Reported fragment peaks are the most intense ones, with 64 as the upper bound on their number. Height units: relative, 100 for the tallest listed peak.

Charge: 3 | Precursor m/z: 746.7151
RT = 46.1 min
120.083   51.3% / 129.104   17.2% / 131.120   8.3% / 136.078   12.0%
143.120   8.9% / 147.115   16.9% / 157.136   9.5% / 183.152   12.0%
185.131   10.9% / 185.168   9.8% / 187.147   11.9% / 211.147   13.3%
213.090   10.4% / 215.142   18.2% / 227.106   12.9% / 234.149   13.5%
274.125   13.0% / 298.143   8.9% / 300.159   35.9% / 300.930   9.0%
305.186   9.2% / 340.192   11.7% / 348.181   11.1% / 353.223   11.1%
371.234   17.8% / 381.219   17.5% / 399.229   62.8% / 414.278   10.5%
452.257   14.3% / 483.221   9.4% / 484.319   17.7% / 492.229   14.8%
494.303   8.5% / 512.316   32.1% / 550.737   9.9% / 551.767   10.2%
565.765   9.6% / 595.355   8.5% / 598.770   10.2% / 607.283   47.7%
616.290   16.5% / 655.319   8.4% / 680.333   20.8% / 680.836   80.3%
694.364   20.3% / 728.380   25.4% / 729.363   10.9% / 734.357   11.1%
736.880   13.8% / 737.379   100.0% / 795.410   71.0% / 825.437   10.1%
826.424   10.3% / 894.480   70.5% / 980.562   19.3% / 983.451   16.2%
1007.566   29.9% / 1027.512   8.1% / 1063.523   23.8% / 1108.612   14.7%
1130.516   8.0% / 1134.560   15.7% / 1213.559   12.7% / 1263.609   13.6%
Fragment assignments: immonium F at 120.083; y1-H2O at 129.104; y1 at 147.115; y2 at 234.149; b2 at 274.125; y3 at 305.186; y4 at 452.257; b8-H2O++ at 483.221; b8++ at 492.229; b9++ at 565.765; b10-H2O++ at 607.283; b10++ at 616.290; y6 at 694.364; y7 at 795.410; y8 at 894.480; b8 at 983.451; y9 at 1007.566; y10 at 1108.612; b9 at 1130.516; b10-H2O at 1213.559
Proposed peptide: LC[+57.0215]NQHTTQFTIVTNQFASK
Certainty: confident, 99%
Other possibilities: none
Modifications: carbamidomethylation on C2
Formula: C97H152N28O31S
Calculated mass: 2237.0899 Da
Explained intensity: 37%
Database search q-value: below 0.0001
Source protein: DUF1694 domain-containing protein (CKN69_11975, A0A7Z8CY74)
Location: 83-101
Species: Carnobacterium divergens
Precursor neutral mass: 2237.123 Da

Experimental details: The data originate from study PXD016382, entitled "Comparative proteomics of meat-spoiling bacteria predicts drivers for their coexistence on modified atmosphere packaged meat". Conditions of this sample: material: bacterial cells; medium: meat simulation medium; time: exponential growth phase. The protein sample was treated with trypsin for digestion. The instrument was Q Exactive HF-X, and the fragmentation method was HCD.